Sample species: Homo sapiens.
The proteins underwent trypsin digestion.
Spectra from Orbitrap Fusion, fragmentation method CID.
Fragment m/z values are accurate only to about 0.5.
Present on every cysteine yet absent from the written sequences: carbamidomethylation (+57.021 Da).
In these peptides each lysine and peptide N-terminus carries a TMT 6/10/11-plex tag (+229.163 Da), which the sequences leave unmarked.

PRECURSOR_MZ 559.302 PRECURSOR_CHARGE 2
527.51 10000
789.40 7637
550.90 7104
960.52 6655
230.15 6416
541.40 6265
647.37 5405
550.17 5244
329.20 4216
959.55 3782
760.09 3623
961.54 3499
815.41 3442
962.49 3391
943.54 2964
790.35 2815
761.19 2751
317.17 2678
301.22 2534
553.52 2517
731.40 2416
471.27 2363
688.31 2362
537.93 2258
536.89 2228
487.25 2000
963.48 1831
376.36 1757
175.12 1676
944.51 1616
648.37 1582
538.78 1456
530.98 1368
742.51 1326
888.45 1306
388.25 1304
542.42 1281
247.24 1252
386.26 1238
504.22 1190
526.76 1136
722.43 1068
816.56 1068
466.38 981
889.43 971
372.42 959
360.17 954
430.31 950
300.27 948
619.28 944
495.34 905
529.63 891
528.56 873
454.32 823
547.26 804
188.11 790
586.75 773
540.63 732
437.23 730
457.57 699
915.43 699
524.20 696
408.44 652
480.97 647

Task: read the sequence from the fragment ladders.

The precursor's neutral mass is 1116.589 Da, given m/z 559.302 and charge 2+.

The y series is read from the C-terminus and starts from water plus a proton (19.018):
y1 175.12: +156.10 = R
y? 471.27: +296.15 = an open gap
y? 688.31: +217.04 = maybe C(+57.02) + G; order not shown
y? 789.40: +101.09 = T
Last y -> MH+ (whole peptide): 328.20 = V with the terminal +229.16

Here is the b series, read from the N-terminus and starting from a proton (1.007):
b1 329.20: +328.19 = V with the terminal +229.16
b2 430.31: +101.11 = T
b3 487.25: +56.94 = G
b4 647.37: +160.12 = C(+57.02)
b6 815.41: +168.04 = maybe A + P; order not shown
b7 943.54: +128.13 = Q
(MH+ - H2O) less the final b ion: 156.05 = R

From these steps alone: VTGC<gap 168.04>QR.

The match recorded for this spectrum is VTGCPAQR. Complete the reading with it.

PA weighs 168.090, for the gap of 168.04.
Its calculated mass is 1116.591 Da, and the precursor gives 1116.589.

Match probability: 98%
Assigned peaks: y1 (175.12); a1 (301.22); b1 (329.20); b2 (430.31); y4 (471.27); b3 (487.25); prec-H2O 2+ (550.17); b4 (647.37); b4 isotope (648.37); y6 (688.31); y7 (789.40); y7 isotope (790.35); b6 (815.41); b6 isotope (816.56); a7 (915.43); b7 (943.54); b7 isotope (944.51)